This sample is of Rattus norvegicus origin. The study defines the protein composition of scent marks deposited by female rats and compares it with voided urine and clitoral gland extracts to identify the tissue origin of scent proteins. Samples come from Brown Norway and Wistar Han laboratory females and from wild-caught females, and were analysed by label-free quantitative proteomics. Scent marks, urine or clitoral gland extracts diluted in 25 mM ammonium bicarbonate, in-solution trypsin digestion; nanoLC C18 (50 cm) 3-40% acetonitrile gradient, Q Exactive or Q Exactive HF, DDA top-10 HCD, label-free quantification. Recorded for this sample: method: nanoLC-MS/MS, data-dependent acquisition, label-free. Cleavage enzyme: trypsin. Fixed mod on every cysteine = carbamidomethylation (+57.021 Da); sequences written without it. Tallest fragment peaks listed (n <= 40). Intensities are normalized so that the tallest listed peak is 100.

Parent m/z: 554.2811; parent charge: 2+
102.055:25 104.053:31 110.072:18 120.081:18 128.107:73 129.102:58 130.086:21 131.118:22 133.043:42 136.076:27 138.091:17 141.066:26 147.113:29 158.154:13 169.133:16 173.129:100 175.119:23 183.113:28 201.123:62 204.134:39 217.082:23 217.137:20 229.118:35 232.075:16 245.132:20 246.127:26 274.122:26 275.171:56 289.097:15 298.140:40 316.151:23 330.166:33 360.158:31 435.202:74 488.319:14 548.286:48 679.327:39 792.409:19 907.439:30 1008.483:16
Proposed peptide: VTDLMLCAGK
Certainty: very high
Could also be: none
PTMs: only the fixed ones
Elemental formula: C46H82N12O15S2
Theoretical neutral mass: 1106.5464 Da
Error: +1.1 ppm
Explained intensity: 77%
Bond coverage: 9 of 9
Precursor neutral mass: 1106.548 Da
Stretches of unproven order: none
Peak labels:
104.053	immonium M
129.102	y1-H2O
130.086	y1-NH3
133.043	immonium C(cam)
147.113	y1
173.129	a2
183.113	b2-H2O
201.123	b2
204.134	y2
217.082	internal TD
217.137	internal LM-CO
229.118	internal DL
232.075	internal CA
245.132	internal LM
246.127	internal LC-CO
274.122	internal LC
275.171	y3
289.097	internal CAG
298.140	b3-H2O
316.151	b3
330.166	internal TDL
360.158	internal DLM
435.202	y4
548.286	y5
679.327	y6
792.409	y7
907.439	y8
1008.483	y9